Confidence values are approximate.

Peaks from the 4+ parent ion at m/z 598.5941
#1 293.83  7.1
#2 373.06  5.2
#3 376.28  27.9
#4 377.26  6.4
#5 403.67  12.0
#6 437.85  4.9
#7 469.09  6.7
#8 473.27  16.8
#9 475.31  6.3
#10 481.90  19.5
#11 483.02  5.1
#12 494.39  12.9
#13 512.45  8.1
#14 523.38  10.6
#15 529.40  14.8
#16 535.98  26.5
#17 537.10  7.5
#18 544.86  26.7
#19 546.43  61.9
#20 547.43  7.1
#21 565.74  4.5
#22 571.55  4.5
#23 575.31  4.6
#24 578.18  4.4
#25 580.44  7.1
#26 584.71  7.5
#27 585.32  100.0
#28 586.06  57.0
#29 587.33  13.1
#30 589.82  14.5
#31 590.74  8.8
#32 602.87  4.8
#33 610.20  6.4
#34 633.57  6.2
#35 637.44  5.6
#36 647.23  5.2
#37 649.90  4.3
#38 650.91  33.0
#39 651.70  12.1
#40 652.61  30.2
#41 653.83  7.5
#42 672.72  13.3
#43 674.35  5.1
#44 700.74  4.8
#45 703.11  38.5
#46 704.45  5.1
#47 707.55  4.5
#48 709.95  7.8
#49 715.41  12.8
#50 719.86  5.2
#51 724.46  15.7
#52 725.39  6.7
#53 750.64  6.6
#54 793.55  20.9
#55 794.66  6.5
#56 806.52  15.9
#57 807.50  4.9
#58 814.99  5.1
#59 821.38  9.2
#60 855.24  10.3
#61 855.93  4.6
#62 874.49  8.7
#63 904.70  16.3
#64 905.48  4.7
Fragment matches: {"y1": 376.28, "y2": 475.31, "y5": 806.52, "y5^2": 403.67, "y6^2": 481.90, "y7^2": 546.43, "y8^2": 602.87, "y9^2": 652.61, "y10^2": 703.11, "b3": 575.31, "b4": 674.35, "b6": 874.49, "b8^2": 544.86, "b10^2": 650.91, "b11^2": 715.41, "b12^2": 793.55, "b8-H2O^2": 535.98, "b9-H2O^2": 585.32, "y1 iso1": 377.26, "y5 iso1": 807.50}
Putative IDs:
1. [+229.1629]-ESEVAELTVLERPSFVK[+229.1629] | confident, 99%
Calculated mass: 2390.3463 Da
Precursor error: +0.4 ppm
Explained intensity: 54%
Cleavages seen: 11 of 16
Precursor neutral mass: 2390.347 Da

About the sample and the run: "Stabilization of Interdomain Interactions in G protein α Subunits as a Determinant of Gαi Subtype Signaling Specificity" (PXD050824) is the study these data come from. The sample was sourced from Homo sapiens. The digest was prepared with trypsin. Acquisition: CID on Orbitrap Fusion. Fragment m/z values are accurate only to about 0.5.